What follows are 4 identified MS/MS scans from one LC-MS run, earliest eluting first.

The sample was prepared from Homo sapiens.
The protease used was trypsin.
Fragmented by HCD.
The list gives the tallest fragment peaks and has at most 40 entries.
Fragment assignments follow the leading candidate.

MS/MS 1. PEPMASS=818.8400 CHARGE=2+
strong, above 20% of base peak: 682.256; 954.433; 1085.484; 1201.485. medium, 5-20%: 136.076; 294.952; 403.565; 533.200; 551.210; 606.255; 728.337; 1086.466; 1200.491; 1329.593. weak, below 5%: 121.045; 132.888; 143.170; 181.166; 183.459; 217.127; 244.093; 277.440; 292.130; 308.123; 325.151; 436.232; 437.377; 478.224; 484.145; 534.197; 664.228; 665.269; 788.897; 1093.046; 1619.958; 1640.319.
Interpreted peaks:
136.076 immonium Y
244.093 int QD
292.130 int YQ
308.123 b3
436.232 y3
533.200 b5-H2O
551.210 b5
664.228 b6-H2O
682.256 b6
728.337 y5
954.433 y7
1085.484 y8
1200.491 y9
1201.485 y9 isotope
Call: SGYQDMPEYENFR selected as M+1
How sure: 0.90
Species: Homo sapiens

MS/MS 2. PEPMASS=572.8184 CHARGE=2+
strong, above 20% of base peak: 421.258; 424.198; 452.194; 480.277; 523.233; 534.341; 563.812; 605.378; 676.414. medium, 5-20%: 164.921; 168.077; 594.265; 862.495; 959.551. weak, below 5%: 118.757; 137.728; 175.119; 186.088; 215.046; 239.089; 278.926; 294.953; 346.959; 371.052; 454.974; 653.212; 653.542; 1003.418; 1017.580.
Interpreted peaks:
168.077 b2-H2O
175.119 y1
186.088 b2
421.258 y3
452.194 b4-NH3
480.277 y8(2+)
523.233 b5-NH3
534.341 y4
563.812 p-H2O(2+)
594.265 b6-NH3
605.378 y5
676.414 y6
862.495 y7
959.551 y8
Call: QGPWAALFVR
How sure: 0.99
Precursor error: +2.9 ppm
Species: Homo sapiens

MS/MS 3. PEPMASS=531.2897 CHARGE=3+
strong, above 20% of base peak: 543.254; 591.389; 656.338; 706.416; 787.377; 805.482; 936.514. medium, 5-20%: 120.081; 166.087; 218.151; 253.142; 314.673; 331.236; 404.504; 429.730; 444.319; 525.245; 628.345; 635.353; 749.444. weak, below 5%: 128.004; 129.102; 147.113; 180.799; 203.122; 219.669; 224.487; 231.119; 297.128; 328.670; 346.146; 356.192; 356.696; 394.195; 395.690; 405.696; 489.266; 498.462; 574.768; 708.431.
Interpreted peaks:
120.081 immonium F
129.102 y1-H2O
147.113 y1
203.122 int MV-CO
218.151 y2
231.119 int MV
328.670 b6(2+)
331.236 y3
346.146 int MVD
394.195 b7(2+)
444.319 y4
525.245 b5-H2O
543.254 b5
574.768 b10(2+)
591.389 y5
628.345 a6
656.338 b6
706.416 y6
787.377 b7
805.482 y7
936.514 y8
Call: SRDPSLMVDFILAK
How sure: 0.99
Precursor error: +2.1 ppm
Species: Homo sapiens

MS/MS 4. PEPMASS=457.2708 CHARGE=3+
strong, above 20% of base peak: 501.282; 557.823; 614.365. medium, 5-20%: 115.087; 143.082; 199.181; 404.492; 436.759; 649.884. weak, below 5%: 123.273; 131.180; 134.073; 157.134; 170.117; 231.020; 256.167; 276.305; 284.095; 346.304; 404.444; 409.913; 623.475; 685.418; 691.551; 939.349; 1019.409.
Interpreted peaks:
115.087 a2
143.082 b2
256.167 b3
409.913 y9(3+)
436.759 y6(2+)
501.282 y7(2+)
557.823 y8(2+)
614.365 y9(2+)
649.884 y10(2+)
Call: AALLELWELRR
How sure: 0.90
Precursor error: +2.0 ppm